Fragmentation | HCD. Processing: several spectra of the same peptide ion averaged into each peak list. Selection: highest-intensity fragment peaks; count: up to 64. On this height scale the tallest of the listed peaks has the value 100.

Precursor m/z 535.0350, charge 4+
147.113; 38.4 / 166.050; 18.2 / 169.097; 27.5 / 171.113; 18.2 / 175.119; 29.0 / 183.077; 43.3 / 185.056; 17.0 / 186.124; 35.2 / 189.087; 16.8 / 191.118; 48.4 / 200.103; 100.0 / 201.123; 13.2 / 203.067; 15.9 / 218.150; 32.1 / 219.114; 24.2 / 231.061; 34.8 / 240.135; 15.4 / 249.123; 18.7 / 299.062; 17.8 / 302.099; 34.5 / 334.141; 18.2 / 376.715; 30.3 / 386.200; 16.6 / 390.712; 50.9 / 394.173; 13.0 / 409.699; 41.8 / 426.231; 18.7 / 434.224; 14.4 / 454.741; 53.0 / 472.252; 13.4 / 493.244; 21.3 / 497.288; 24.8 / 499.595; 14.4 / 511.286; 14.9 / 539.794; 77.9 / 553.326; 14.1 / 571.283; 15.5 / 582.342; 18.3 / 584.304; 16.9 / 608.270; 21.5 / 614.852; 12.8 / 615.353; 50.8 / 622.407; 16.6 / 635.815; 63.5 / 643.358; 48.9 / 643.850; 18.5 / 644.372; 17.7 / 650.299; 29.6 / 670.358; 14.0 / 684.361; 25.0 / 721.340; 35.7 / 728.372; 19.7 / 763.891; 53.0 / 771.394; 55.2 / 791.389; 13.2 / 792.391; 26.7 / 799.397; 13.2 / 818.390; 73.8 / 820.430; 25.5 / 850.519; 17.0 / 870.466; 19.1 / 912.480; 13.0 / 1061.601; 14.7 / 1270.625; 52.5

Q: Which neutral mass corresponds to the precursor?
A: 2136.111 Da [(m/z − 1.00728) × 4].

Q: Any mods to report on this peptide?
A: Yes, the peptide has carbamidomethylation on H18.

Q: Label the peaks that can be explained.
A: 175.119 -> y1 +R | 553.326 -> y4 +IH(cam)A | 684.361 -> y5 +M | 771.394 -> y6 +S | 386.200 -> y6^2 | 870.466 -> y7 +V | 1270.625 -> y11 | 635.815 -> y11^2 | 728.372 -> y13^2 +GK | 763.891 -> y14^2 +A | 820.430 -> y15^2 +I | 200.103 -> b2 +AQ | 183.077 -> b2-17

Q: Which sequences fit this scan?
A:
1. AQVAQIAGKPSSEVSMIH(cam)AR (fairly confident, 85%)
2. AQVAQIAGKPSSEVSM(cam)IHAR (doubtful, 15%)